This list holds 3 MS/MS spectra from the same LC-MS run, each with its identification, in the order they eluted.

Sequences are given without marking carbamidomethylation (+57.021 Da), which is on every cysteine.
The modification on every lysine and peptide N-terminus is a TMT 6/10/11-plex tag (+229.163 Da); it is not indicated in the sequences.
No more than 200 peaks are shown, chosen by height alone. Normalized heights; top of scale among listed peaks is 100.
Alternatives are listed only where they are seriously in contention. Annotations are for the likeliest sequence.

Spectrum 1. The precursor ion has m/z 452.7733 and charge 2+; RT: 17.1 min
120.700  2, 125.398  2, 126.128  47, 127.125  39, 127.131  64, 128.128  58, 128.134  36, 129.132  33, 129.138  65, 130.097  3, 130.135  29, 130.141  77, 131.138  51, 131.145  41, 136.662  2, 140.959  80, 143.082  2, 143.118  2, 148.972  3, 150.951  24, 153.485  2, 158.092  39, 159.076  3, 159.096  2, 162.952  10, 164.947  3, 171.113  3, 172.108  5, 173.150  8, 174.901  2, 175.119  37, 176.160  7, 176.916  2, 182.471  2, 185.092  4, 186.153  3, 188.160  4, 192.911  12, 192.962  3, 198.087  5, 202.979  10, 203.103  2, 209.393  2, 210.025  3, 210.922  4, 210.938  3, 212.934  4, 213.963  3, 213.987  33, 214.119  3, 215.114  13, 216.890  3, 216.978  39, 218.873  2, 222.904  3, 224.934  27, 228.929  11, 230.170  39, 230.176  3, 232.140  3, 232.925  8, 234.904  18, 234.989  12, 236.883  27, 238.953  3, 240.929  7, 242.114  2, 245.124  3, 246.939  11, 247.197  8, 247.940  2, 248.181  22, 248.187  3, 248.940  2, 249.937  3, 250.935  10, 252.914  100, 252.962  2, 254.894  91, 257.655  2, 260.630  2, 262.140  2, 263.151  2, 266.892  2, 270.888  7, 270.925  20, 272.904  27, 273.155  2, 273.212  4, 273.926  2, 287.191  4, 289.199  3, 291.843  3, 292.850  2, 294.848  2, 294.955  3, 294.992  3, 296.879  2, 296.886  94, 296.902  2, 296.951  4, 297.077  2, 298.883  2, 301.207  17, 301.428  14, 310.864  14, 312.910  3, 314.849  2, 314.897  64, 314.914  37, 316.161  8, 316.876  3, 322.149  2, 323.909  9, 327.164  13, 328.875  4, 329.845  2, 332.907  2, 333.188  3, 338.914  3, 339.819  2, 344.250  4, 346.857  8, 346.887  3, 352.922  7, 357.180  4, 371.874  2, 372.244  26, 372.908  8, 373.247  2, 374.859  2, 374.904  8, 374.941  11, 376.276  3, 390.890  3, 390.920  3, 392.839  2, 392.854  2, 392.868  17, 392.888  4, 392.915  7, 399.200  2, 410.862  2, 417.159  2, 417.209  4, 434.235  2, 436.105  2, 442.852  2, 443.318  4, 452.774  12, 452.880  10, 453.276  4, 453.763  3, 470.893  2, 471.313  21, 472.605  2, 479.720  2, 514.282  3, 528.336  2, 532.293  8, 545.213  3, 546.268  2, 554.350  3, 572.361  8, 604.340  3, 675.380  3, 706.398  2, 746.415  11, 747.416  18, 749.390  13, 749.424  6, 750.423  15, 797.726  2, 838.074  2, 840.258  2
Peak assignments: 130.141: tag reporter | 129.138: tag reporter | 127.131: tag reporter | 128.128: tag reporter | 131.138: tag reporter | 126.128: tag reporter | 131.145: tag reporter | 127.125: tag reporter | 158.092: y1-17 | 230.170: cleaved tag | 175.119: y1 | 128.134: tag reporter | 129.132: tag reporter | 130.135: tag reporter | 372.244: b2 | 471.313: b3 | 301.207: b1 | 215.114: y2-17 | 452.774: prec^2 | 316.161: y3-17 | 572.361: b4 | 443.318: a3 | 344.250: a2 | 417.209: y4-17 | 453.276: prec^2 M+1 | 273.212: a1 | 604.340: y6 | 232.140: y2 | 554.350: b4-18 | 333.188: y3 | 434.235: y4 | 373.247: b2 M+1 | 159.096: y1-17 M+1
Likeliest peptide: AAVTTGR
Est. probability: 0.90
Not ruled out: none
Intensity explained: 39%
Source protein: Perlecan (heparan sulfate proteoglycan 2) (Hspg2, A0A571BD72)
Species: Mus musculus

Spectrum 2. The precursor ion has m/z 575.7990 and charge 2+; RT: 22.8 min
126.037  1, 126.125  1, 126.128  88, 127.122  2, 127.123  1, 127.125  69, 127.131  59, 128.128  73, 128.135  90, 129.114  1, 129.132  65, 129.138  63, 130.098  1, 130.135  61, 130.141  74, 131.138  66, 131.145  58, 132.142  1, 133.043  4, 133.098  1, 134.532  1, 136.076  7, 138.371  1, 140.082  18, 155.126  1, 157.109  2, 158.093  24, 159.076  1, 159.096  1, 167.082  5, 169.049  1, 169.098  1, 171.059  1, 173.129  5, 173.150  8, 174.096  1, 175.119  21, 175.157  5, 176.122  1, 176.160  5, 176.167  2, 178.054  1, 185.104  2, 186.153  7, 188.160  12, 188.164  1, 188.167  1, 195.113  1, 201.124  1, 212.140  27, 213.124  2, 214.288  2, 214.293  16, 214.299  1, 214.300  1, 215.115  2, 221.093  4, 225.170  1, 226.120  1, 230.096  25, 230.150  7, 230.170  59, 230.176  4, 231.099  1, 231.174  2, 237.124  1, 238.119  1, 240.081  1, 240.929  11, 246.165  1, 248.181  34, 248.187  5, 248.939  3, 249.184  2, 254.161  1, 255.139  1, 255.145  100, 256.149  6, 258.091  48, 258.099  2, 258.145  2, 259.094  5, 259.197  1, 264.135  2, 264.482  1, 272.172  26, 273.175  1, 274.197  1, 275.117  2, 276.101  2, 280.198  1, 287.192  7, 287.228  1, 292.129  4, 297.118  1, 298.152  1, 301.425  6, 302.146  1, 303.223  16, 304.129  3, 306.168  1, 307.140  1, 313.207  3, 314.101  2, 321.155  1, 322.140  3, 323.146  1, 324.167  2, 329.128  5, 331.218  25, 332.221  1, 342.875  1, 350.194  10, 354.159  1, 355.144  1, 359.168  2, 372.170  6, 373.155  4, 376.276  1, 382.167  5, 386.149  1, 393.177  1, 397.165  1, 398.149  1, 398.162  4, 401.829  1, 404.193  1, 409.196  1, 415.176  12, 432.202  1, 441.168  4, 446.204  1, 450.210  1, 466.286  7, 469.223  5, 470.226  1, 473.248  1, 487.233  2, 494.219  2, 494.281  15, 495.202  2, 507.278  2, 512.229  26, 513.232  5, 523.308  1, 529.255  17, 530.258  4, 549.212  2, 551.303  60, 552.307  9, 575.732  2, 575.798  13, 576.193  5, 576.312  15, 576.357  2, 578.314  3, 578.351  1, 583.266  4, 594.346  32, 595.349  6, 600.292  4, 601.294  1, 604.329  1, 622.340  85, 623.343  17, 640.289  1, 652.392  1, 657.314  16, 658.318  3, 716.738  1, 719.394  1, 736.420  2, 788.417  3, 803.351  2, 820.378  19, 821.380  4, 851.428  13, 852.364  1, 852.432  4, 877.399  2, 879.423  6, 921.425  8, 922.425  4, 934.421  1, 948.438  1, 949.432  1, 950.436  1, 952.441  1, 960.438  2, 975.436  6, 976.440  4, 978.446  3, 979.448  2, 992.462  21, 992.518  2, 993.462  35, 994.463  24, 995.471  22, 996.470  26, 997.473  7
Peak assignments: 255.145: y2-17 | 128.135: tag reporter | 126.128: tag reporter | 622.340: b4 | 130.141: tag reporter | 128.128: tag reporter | 127.125: tag reporter | 131.138: tag reporter | 129.132: tag reporter | 129.138: tag reporter | 130.135: tag reporter | 551.303: b3 | 230.170: cleaved tag | 127.131: tag reporter | 131.145: tag reporter | 258.091: int. PC | 594.346: a4 | 512.229: y4-17 | 272.172: y2 | 331.218: b1 | 230.096: int. PC-28 | 158.093: y1-17 | 175.119: y1 | 820.378: y7 | 529.255: y4 | 623.343: b4 M+1 | 657.314: y6 | 303.223: a1 | 494.281: b2 | 851.428: a6 | 575.798: prec^2 | 415.176: y3-17 | 552.307: b3 M+1 | 136.076: Y immonium | 466.286: a2 | 256.149: y2-17 M+1 | 595.349: a4 M+1 | 879.423: b6 | 329.128: int. APC | 259.094: int. PC M+1 | 513.232: y4-17 M+1 | 821.380: y7 M+1 | 133.043: C(cam) immonium | 221.093: int. YG | 583.266: y5-17 | 292.129: int. YGA | 600.292: y5 | 852.432: a6 M+1 | 530.258: y4 M+1 | 658.318: y6 M+1 | 803.351: y7-17 | 231.174: cleaved tag M+1 | 127.122: tag reporter | 157.109: y1-18 | 254.161: y2-18 | 169.098: int. AP | 601.294: y5 M+1 | 604.329: b4-18 | 127.123: tag reporter | 126.125: tag reporter | 719.394: b5 | 640.289: y6-17 | 432.202: y3 | 386.149: int. GAPC | 332.221: b1 M+1 | 355.144: int. PCP | 176.122: y1 M+1 | 132.142: tag reporter M+1 | 159.096: y1-17 M+1 | 523.308: a3 | 226.120: int. GAP | 273.175: y2 M+1 | 129.114: R immonium
Likeliest peptide: TYGAPCPR
Est. probability: 0.99
Not ruled out: none
Intensity explained: 75%
Source protein: 182 kDa tankyrase-1-binding protein (Tnks1bp1, P58871)
Species: Mus musculus

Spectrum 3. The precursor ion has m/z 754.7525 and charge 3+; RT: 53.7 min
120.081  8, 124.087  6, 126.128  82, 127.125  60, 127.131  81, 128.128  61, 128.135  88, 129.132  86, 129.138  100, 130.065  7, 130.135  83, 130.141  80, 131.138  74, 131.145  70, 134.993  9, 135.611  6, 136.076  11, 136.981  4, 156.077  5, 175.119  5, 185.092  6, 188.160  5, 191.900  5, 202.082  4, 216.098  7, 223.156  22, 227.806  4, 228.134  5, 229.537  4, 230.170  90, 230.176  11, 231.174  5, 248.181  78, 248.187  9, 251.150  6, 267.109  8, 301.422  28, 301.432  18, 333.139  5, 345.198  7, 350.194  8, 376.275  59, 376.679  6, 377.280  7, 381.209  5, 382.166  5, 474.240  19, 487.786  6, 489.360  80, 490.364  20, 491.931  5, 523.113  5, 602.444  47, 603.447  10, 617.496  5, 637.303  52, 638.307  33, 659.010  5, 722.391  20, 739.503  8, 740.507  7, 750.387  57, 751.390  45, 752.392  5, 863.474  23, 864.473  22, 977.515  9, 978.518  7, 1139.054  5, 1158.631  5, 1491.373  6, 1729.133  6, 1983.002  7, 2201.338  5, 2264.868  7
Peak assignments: 129.138: tag reporter | 230.170: cleaved tag | 128.135: tag reporter | 129.132: tag reporter | 130.135: tag reporter | 126.128: tag reporter | 127.131: tag reporter | 130.141: tag reporter | 489.360: y2 | 131.138: tag reporter | 131.145: tag reporter | 128.128: tag reporter | 127.125: tag reporter | 376.275: y1 | 750.387: b4 | 637.303: b3 | 602.444: y3 | 751.390: b4 M+1 | 638.307: b3 M+1 | 863.474: b5 | 223.156: int. HI-28 | 864.473: b5 M+1 | 722.391: a4 | 490.364: y2 M+1 | 474.240: b2 | 136.076: Y immonium | 603.447: y3 M+1 | 977.515: b6 | 739.503: y4 | 267.109: int. EH | 377.280: y1 M+1 | 345.198: b1 | 740.507: y4 M+1 | 978.518: b6 M+1 | 216.098: int. SQ | 251.150: int. HI | 228.134: int. IN | 752.392: b4 M+2 | 231.174: cleaved tag M+1 | 202.082: int. NS
Likeliest peptide: DEYLINSQTTEHIIK
Est. probability: 0.99
Not ruled out: none
Intensity explained: 83%
Source protein: Isoleucine--tRNA ligase, mitochondrial (Iars2, Q8BIJ6)
Species: Mus musculus

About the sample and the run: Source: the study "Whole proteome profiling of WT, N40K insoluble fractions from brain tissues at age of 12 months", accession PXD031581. Species: Mus musculus. The proteins were cleaved with trypsin. Acquisition details: instrument Q Exactive HF, fragmentation HCD.